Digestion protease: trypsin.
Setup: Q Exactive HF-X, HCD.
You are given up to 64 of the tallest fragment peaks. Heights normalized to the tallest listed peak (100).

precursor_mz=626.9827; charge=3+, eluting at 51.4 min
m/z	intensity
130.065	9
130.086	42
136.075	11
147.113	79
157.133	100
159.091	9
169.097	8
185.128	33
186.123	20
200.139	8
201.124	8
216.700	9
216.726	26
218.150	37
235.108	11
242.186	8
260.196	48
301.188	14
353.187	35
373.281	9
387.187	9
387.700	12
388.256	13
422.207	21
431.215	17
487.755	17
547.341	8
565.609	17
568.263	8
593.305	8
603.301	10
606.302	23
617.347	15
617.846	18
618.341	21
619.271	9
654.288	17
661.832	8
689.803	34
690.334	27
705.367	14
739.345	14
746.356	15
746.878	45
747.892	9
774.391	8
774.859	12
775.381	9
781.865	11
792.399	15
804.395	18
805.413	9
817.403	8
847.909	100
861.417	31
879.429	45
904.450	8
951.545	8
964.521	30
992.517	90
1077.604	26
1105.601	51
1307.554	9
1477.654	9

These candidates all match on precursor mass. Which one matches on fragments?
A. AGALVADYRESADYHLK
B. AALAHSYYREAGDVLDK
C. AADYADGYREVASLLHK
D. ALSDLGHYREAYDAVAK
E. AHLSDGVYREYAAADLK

(D)
b and y ions matched in the spectrum: 3 for A, 2 for B, 2 for C, 14 for D and 4 for E.

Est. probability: 0.99
Peak annotations: y1-NH3 = 130.086, imm(Y) = 136.075, y1 = 147.113, a2 = 157.133, b2 = 185.128, y2-H2O = 200.139, y2-NH3 = 201.124, y2 = 218.150, b4 = 387.187, y4 = 388.256, y15(3+) = 565.609, y10(2+) = 593.305, y16(3+) = 603.301, y11(2+) = 661.832, y12(2+) = 690.334, b13(2+) = 746.356, y13(2+) = 746.878, b14(2+) = 781.865, y14(2+) = 804.395, y15(2+) = 847.909, y16(2+) = 904.450